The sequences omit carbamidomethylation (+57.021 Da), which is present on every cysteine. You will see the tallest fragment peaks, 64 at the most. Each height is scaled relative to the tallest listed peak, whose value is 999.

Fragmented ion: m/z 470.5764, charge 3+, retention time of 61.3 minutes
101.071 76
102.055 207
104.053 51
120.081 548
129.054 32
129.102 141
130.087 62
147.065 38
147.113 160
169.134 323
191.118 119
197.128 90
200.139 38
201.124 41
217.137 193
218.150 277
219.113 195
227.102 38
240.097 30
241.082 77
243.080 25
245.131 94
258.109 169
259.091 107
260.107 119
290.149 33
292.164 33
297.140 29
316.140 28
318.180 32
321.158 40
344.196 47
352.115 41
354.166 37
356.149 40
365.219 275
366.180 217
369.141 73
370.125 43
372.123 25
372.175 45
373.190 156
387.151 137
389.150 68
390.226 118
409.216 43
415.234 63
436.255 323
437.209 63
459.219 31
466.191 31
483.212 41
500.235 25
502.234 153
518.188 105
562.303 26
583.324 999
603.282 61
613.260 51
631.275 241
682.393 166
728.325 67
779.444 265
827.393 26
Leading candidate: IMQEEPVFAFAK (almost certain)
Modifications: none
Molecular formula: C66H100N14O18S
Theoretical neutral mass: 1408.7061 Da
Intensity explained: 91%
Bond coverage: 10 of 11
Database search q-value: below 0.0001
Source protein: Glutaminase A (SMACR_02525, A0A8S8ZQD4)
Protein positions: 257-268
Matched peaks: y1 = 147.113; y2 = 218.150; y3 = 365.219; y4 = 436.255; y5 = 583.324; y5²⁺ = 292.164; y6 = 682.393; y7 = 779.444; y7²⁺ = 390.226; b2 = 245.131; b3 = 373.190; b4 = 502.234; b5 = 631.275; b6 = 728.325; b7 = 827.393; y1-H2O = 129.102; y1-NH3 = 130.087; y2-H2O = 200.139; y2-NH3 = 201.124; b5-H2O = 613.260; a2 = 217.137; a5 = 603.282; PV-CO internal = 169.134; FA-CO internal = 191.118; PV internal = 197.128; FA internal = 219.113; EP internal = 227.102; QE-H2O internal = 240.097; EE-H2O internal = 241.082; QE internal = 258.109; EE internal = 259.091; MQ internal = 260.107; AFA internal = 290.149; VFA internal = 318.180; PVF internal = 344.196; FAF internal = 366.180; QEE-H2O internal = 369.141; QEE internal = 387.151; MQE internal = 389.150; PVFA internal = 415.234; MQEE internal = 518.188; PVFAF internal = 562.303; imm. Q = 101.071; imm. E = 102.055; imm. M = 104.053; imm. F = 120.081

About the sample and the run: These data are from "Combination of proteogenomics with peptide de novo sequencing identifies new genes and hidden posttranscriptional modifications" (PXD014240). Sample: Sordaria macrospora. Experimental condition: strain: R19027 (wild type); genotype: wild type; genome: PRJNA391581; material: mycelium; time: 7 days; medium: BMM liquid medium; method: trypsin digestion, pH 8. Proteins were digested with trypsin.